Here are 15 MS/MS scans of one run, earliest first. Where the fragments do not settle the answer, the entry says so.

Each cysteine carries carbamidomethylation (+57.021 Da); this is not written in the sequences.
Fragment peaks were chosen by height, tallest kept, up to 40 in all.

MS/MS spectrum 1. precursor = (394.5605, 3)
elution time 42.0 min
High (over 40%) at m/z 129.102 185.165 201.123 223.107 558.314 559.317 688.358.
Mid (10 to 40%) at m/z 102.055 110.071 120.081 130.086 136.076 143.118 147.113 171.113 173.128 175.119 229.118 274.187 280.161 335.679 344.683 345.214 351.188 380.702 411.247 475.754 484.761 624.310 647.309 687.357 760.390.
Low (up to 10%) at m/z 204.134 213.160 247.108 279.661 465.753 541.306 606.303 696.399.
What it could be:
1. VIGTNHTLPTK as its M+1 isotope (near certain, 99%)
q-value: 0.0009
Fragment matches: 147.11 (y1) | 345.21 (y3) | 696.40 (y6) | 484.76 (y9 2+) | 541.31 (y10 2+) | 213.16 (b2) | 129.10 (y1-H2O) | 130.09 (y1-NH3) | 475.75 (y9-H2O 2+) | 185.17 (a2) | 110.07 (H immonium)

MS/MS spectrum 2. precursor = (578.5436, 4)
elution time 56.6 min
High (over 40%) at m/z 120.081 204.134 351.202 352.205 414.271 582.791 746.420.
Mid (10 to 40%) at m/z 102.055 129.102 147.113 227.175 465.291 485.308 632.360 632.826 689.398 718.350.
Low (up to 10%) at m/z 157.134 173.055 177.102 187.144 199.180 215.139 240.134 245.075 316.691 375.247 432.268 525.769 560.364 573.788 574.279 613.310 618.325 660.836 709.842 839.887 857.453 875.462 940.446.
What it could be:
1. KELAAQGHNTNVGDEGGFAPGLK as its M+1 isotope (very likely, 90%)
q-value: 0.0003
Fragment matches: 147.11 (y1) | 414.27 (y4) | 485.31 (y5) | 316.69 (y6 2+) | 689.40 (y7) | 746.42 (y8) | 875.46 (y9) | 573.79 (y12 2+) | 525.77 (b10 2+) | 582.79 (b11 2+) | 660.84 (b13 2+) | 718.35 (b14 2+) | 839.89 (b17 2+) | 129.10 (y1-H2O) | 857.45 (y9-H2O) | 240.13 (b2-H2O) | 574.28 (b11-NH3 2+) | 709.84 (b14-NH3 2+) | 173.06 (int GD) | 245.08 (int DE) | 102.06 (E immonium) | 120.08 (F immonium)

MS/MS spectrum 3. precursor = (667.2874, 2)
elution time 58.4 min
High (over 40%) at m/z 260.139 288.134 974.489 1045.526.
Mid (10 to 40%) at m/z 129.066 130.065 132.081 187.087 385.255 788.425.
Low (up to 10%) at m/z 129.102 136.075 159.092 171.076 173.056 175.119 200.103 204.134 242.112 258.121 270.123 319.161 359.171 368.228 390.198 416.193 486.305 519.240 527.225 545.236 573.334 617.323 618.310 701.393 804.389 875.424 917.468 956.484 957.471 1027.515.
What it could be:
1. GDNGDAWVEAN(+0.98)GK (very likely, 90%)
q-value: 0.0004
Fragment matches: 204.13 (y2) | 319.16 (y3) | 390.20 (y4) | 519.24 (y5) | 618.31 (y6) | 804.39 (y7) | 875.42 (y8) | 173.06 (b2) | 129.10 (y1-H2O) | 159.09 (W immonium)

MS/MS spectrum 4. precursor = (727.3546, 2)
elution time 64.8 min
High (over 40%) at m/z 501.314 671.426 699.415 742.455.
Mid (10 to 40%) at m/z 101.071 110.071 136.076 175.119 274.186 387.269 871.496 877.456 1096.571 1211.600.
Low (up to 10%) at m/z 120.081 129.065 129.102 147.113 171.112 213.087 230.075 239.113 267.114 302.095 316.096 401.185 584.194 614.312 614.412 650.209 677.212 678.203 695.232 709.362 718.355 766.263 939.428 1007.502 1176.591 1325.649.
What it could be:
1. GANDD(-18.01)QEAGINIVR (very likely, 85%)
2. another sequence or form (long shot, 15%)
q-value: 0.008
Fragment matches: 175.12 (y1) | 274.19 (y2) | 387.27 (y3) | 501.31 (y4) | 742.46 (y7) | 871.50 (y8) | 1096.57 (y10) | 1211.60 (y11) | 1325.65 (y12) | 129.07 (b2) | 695.23 (b7-NH3) | 766.26 (b8-NH3) | 101.07 (a2) | 718.36 (parent-H2O 2+) | 171.11 (int GI) | 230.08 (int ND)

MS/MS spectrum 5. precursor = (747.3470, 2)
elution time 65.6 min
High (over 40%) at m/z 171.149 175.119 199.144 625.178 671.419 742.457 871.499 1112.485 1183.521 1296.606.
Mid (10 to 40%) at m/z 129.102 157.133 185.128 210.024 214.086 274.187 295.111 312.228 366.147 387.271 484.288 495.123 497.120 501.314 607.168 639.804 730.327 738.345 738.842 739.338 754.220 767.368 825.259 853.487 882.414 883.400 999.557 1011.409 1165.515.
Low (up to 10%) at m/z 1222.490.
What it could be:
1. GANDDQEAGINIVR and a sodium ion in place of a proton (+21.982 Da), position not fixed by the fragments (very likely, 90%)
Fragment matches: 175.12 (y1) | 274.19 (y2) | 387.27 (y3) | 501.31 (y4) | 671.42 (y6) | 742.46 (y7) | 871.50 (y8) | 999.56 (y9) | 484.29 (y4-NH3) | 853.49 (y8-H2O) | 738.35 (parent-H2O 2+) | 738.84 (parent-NH3 2+) | 739.34 (parent-NH3 2+ isotope)

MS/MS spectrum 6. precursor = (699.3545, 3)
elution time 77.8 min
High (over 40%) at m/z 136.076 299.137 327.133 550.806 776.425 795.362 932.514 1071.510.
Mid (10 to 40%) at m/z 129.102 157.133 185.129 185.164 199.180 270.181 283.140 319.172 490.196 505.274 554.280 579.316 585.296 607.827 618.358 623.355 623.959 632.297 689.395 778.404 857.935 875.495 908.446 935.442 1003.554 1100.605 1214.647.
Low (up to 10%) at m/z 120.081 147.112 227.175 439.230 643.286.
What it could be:
1. IIPGLMSVGEAGCASVHGANR (toss-up, 40%)
2. another sequence or form (toss-up, 60%)
Fragment matches: 554.28 (y5) | 643.29 (y13 2+) | 935.44 (y19 2+) | 623.96 (y19 3+) | 227.18 (b2) | 199.18 (a2)

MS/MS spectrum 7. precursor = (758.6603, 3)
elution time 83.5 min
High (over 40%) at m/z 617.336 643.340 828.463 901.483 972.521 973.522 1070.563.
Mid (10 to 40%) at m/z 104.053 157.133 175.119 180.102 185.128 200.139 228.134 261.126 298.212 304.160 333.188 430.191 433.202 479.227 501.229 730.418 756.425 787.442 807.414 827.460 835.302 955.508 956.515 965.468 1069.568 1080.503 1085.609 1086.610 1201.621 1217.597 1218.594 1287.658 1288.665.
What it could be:
1. EGICGSCAMNIDGTNTLACTK as its M+1 isotope (very likely, 85%)
2. another sequence or form (long shot, 15%)
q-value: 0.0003
Fragment matches: 479.23 (y4) | 807.41 (y7) | 965.47 (y9) | 1080.50 (y10) | 835.30 (b8) | 104.05 (M immonium)

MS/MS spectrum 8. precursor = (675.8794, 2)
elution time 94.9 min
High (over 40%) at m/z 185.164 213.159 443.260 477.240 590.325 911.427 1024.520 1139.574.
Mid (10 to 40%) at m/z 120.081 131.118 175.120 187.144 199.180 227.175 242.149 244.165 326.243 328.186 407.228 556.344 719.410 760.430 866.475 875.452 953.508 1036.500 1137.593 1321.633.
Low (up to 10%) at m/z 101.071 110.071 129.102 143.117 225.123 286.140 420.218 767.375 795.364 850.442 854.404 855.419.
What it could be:
1. VLLLGSSCIYPK as its M+1 isotope (near certain, 99%)
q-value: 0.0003 | From protein: GDP-L-fucose synthase (fcl, Q1ML33)
Fragment matches: 244.17 (y2) | 407.23 (y3) | 767.38 (y6) | 854.40 (y7) | 911.43 (y8) | 1024.52 (y9) | 1137.59 (y10) | 213.16 (b2) | 326.24 (b3) | 129.10 (y1-H2O) | 185.16 (a2)

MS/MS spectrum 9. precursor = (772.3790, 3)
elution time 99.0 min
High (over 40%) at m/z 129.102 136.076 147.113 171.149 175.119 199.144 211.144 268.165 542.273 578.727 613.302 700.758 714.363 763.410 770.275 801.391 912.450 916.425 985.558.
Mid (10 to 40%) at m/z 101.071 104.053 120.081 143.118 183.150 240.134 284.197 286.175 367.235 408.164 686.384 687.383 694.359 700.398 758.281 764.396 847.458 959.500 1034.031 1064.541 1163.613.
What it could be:
1. MTNTYM(+15.99)LGGDKTPEEIIASVK as its M+1 isotope (toss-up, 45%)
2. M(+15.99)TNTYMLGGDKTPEEIIASVK as its M+1 isotope (long shot, 10%)
3. another sequence or form (toss-up, 45%)
Fragment matches (best match): 147.11 (y1) | 985.56 (y9) | 758.28 (b6) | 129.10 (y1-H2O) | 104.05 (M immonium) | 136.08 (Y immonium)

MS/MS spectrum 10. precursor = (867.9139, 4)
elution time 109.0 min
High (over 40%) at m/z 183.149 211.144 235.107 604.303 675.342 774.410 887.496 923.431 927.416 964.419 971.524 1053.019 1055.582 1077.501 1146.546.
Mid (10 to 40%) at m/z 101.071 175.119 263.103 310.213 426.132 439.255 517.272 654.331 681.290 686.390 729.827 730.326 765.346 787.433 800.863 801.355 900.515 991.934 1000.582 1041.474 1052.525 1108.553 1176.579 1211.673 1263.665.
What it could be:
1. YAALCQEAGIVPIVEPECLMDGKPGDHNIDR as its M+1 isotope (very likely, 90%)
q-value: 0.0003
Fragment matches: 175.12 (y1) | 517.27 (y4) | 654.33 (y5) | 923.43 (y8) | 1108.55 (y10) | 927.42 (y16 2+) | 991.93 (y17 2+) | 1041.47 (y18 2+) | 1146.55 (y20 2+) | 235.11 (b2) | 964.42 (b9) | 1077.50 (b10) | 1176.58 (b11) | 310.21 (int IVP) | 439.26 (int PIVE) | 101.07 (Q immonium)

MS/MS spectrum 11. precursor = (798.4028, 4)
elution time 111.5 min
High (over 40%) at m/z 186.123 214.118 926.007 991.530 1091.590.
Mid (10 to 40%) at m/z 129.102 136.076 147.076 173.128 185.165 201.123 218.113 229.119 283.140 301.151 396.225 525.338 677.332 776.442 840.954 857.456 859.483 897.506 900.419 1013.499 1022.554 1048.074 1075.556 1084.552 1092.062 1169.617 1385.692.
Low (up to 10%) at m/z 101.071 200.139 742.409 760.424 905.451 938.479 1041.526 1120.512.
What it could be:
1. ISTSEEVAQVGTISAN(+0.98)GDKQVGLDIAEAMQK (toss-up, 45%)
2. ISTSEEVAQVGTISANGDKQVGLDIAEAMQK as its M+1 isotope (long shot, 15%)
3. another sequence or form (toss-up, 40%)
Fragment matches (best match): 677.33 (y6) | 905.45 (y8) | 1075.56 (y10) | 201.12 (b2) | 129.10 (y1-H2O) | 1385.69 (b14-NH3) | 173.13 (a2) | 101.07 (Q immonium)

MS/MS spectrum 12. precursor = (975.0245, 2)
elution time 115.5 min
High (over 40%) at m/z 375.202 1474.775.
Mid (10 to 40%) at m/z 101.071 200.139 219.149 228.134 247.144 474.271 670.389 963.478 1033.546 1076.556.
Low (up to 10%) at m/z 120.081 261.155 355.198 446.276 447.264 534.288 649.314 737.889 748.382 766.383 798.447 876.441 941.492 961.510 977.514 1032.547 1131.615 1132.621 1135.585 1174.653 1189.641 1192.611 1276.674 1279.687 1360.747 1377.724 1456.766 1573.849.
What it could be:
1. FVQVPTSLLSQVDSSVGGK as its M+1 isotope (near certain, 99%)
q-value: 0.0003
Fragment matches: 261.16 (y3) | 534.29 (y6) | 649.31 (y7) | 748.38 (y8) | 876.44 (y9) | 963.48 (y10) | 1076.56 (y11) | 1189.64 (y12) | 1276.67 (y13) | 1377.72 (y14) | 1474.78 (y15) | 737.89 (y15 2+) | 1573.85 (y16) | 247.14 (b2) | 375.20 (b3) | 474.27 (b4) | 1456.77 (y15-H2O) | 219.15 (a2) | 446.28 (a4) | 200.14 (int VQ-CO) | 228.13 (int VQ) | 101.07 (Q immonium) | 120.08 (F immonium)

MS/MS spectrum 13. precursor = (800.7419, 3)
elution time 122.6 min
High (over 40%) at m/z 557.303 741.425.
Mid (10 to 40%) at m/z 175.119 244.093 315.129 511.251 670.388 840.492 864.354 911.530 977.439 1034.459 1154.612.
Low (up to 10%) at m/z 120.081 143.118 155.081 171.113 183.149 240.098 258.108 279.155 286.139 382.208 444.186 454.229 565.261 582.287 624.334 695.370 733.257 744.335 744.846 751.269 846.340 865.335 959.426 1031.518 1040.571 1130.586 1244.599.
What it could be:
1. EQFGCEIIGPINEAVAIPGLDR as its M+2 isotope (near certain, 99%)
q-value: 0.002
Fragment matches: 175.12 (y1) | 557.30 (y5) | 279.16 (y5 2+) | 670.39 (y6) | 741.43 (y7) | 840.49 (y8) | 911.53 (y9) | 1040.57 (y10) | 1154.61 (y11) | 258.11 (b2) | 751.27 (b6) | 864.35 (b7) | 977.44 (b8) | 1034.46 (b9) | 1244.60 (b11) | 240.10 (b2-H2O) | 444.19 (b4-H2O) | 733.26 (b6-H2O) | 846.34 (b7-H2O) | 959.43 (b8-H2O) | 143.12 (int IG-CO) | 155.08 (int GP) | 171.11 (int IG) | 244.09 (int NE) | 286.14 (int GLD) | 315.13 (int NEA) | 382.21 (int GPIN) | 454.23 (int PINE) | 624.33 (int PINEAV) | 120.08 (F immonium)

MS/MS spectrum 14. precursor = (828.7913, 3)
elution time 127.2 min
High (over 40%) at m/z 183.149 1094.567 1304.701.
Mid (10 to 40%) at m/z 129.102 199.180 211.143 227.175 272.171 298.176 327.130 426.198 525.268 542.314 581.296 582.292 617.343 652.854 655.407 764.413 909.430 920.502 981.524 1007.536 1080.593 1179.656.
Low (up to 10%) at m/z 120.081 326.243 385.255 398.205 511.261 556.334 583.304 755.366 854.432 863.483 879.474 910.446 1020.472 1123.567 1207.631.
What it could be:
1. ILVTDLPDNVVPISSGVFMTLPR as its M+1 isotope (near certain, 99%)
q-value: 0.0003
Fragment matches: 272.17 (y2) | 385.26 (y3) | 617.34 (y5) | 764.41 (y6) | 863.48 (y7) | 920.50 (y8) | 1007.54 (y9) | 1094.57 (y10) | 1304.70 (y12) | 652.85 (y12 2+) | 227.18 (b2) | 326.24 (b3) | 542.31 (b5) | 655.41 (b6) | 981.52 (b9) | 1080.59 (b10) | 1179.66 (b11) | 199.18 (a2) | 183.15 (int LP-CO) | 211.14 (int LP) | 298.18 (int PIS) | 327.13 (int PDN) | 426.20 (int PDNV) | 525.27 (int PDNVV) | 120.08 (F immonium)

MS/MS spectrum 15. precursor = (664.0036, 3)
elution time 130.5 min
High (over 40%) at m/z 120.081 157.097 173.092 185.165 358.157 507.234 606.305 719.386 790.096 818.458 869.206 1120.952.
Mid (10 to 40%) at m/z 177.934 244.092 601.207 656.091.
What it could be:
1. DAGVTAAEIDEVVLVGGMSR as its M+1 isotope (very likely, 90%)
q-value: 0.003
Fragment matches: 507.23 (y5) | 606.31 (y6) | 719.39 (y7) | 818.46 (y8) | 244.09 (b3)

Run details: The protease here was trypsin. The instrument in this experiment was Orbitrap Exploris 480; ions were fragmented by HCD.